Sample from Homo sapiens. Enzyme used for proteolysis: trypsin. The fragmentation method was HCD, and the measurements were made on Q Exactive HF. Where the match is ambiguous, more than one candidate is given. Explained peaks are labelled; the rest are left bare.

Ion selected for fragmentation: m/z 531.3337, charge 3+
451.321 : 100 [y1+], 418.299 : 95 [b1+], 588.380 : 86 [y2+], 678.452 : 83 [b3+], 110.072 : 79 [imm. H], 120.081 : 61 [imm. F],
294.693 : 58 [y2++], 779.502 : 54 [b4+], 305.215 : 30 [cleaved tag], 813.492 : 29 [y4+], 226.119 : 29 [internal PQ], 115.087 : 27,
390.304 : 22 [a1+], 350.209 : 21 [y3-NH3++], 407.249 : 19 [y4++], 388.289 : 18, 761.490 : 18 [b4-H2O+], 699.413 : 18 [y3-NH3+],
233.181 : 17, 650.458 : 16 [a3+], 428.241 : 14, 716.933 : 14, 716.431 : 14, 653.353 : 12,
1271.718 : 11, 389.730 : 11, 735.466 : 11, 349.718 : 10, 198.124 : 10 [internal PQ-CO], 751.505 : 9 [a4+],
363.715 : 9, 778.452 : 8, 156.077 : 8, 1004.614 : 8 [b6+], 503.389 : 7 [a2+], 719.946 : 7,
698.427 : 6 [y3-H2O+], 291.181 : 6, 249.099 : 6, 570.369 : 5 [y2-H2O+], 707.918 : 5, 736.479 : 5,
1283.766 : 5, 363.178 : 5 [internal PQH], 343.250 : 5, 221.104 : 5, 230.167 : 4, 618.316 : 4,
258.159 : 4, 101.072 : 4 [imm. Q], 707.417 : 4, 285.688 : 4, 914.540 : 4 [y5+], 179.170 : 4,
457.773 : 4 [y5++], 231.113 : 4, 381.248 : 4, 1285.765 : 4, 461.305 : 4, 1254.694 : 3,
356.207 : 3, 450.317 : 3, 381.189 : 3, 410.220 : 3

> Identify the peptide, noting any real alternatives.
[+304.2071]-LLFTPQHK[+304.2071]
Match confidence: confident, 99%

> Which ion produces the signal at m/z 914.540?
For m/z 914.540, the assignment is y5+: the last 5 residues (TPQHK), charge 1+.

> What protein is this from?
Fermitin family homolog 1 (FERMT1, Q9BQL6), residues 88 to 95.

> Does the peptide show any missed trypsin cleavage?
None were missed.